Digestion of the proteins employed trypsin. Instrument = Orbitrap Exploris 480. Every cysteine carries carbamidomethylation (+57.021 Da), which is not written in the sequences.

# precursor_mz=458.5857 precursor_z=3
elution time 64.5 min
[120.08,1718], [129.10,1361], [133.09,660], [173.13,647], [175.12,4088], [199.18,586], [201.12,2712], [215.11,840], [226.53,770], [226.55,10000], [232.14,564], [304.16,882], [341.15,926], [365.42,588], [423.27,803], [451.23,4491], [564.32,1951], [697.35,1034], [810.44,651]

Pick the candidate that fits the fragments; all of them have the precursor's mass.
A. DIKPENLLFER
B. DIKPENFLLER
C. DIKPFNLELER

Result: A, DIKPENLLFER. Matched b and y ions stand at 6 for A, 3 for B and 2 for C.

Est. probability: 0.99
Identified fragments: 120.08 [imm(F)]; 175.12 [y1]; 201.12 [a2]; 304.16 [y2]; 341.15 [internal-PEN]; 451.23 [y3]; 564.32 [y4]; 697.35 [b6]; 810.44 [b7]